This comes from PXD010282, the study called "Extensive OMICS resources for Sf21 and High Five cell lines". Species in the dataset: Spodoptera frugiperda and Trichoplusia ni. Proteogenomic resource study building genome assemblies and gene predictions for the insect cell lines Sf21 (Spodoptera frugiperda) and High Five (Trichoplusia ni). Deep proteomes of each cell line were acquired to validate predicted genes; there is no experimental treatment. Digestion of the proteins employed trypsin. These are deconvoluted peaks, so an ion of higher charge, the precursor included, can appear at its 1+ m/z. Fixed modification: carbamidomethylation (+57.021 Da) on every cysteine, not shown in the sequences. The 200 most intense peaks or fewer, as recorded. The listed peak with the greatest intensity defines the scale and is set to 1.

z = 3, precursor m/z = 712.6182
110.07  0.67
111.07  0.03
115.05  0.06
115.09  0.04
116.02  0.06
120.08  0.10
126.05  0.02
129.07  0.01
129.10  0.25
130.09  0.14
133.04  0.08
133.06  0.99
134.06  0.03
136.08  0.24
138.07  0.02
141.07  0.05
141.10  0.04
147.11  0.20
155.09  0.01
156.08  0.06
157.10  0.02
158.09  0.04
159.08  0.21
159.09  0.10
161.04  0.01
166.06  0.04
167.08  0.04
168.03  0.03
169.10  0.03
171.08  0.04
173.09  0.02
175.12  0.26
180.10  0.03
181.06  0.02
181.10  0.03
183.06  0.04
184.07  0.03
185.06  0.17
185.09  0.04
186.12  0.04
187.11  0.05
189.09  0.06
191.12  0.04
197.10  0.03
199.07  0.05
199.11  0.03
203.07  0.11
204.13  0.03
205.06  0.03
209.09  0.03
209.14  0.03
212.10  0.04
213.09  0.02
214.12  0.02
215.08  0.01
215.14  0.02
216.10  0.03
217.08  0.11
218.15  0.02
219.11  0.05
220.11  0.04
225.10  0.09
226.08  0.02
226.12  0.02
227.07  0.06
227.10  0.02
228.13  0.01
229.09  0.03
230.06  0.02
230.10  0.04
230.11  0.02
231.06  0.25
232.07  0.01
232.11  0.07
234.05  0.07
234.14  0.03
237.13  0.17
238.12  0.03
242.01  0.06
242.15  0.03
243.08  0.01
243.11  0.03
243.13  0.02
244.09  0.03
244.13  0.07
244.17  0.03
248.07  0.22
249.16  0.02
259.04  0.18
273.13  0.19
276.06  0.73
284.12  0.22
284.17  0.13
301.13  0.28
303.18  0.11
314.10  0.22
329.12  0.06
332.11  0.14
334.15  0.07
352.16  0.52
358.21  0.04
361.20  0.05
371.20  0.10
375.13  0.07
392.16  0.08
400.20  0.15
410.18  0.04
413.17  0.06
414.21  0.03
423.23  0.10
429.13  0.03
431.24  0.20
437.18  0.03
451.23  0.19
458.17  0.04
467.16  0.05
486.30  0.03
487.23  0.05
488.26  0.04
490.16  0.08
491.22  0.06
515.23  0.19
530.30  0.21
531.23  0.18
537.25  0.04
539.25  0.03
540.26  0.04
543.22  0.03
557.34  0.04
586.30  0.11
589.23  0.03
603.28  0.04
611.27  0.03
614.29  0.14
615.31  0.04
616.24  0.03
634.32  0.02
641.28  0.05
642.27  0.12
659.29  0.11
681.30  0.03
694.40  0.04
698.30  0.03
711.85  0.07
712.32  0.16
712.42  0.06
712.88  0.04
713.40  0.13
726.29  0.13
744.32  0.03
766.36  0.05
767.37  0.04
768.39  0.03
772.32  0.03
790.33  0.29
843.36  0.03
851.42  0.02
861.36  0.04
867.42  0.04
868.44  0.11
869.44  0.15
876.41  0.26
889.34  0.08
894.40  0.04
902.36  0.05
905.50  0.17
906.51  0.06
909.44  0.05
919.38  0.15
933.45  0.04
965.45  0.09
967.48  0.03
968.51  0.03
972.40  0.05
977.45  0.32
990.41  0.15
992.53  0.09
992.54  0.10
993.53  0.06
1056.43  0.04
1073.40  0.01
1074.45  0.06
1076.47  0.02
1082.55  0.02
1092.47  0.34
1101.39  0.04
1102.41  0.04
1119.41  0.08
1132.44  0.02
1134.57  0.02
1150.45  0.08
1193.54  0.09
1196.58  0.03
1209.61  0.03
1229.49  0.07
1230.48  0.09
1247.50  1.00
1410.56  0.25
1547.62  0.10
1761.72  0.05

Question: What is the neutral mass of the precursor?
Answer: Taking the proton mass 1.00728 off the m/z and then multiplying by 3 gives 2134.833 Da.

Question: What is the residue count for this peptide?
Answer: 17 residues in total.

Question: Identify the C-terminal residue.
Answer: It is lysine (K).

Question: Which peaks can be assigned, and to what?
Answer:
* 110.07 = immonium H
* 111.07 = immonium H isotope
* 129.10 = y1-H2O+
* 130.09 = y1-NH3+
* 133.04 = immonium C(cam)
* 136.08 = immonium Y
* 147.11 = y1+
* 248.07 = a2+
* 276.06 = b2+
* 284.17 = y2+
* 329.12 = int(PCA)
* 352.16 = int(DVH)
* 371.20 = y3+
* 375.13 = b3+
* 400.20 = int(VHY)
* 451.23 = int(VDVH)
* 458.17 = int(PCAE)
* 490.16 = b4+
* 515.23 = int(DVHY)
* 531.23 = y4+
* 589.23 = b5+
* 641.28 = y5-H2O+
* 642.27 = y5-NH3+
* 659.29 = y5+
* 698.30 = a6+
* 726.29 = b6+
* 772.32 = y6-H2O+
* 790.33 = y6+
* 861.36 = a7+
* 889.34 = b7+
* 919.38 = y7+
* 972.40 = y8-H2O+
* 990.41 = y8+
* 1132.44 = y9-H2O+
* 1150.45 = y9+
* 1229.49 = y10-H2O+
* 1230.48 = y10-H2O+ isotope
* 1247.50 = y10+
* 1410.56 = y11+
* 1547.62 = y12+
* 1761.72 = y14+

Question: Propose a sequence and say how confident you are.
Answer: DCVDVHYPCAEMQCSHK
Estimated confidence: very high

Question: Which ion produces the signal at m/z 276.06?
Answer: The peak at m/z 276.06 is the ion b2+, which here means the first 2 residues (DC), charge 1+.

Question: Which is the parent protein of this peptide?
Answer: E3 ubiquitin-protein ligase COP1 (LOC118278620, A0A9R0DHJ3, Spodoptera frugiperda), residues 440 to 456 (shared; other genes: 3).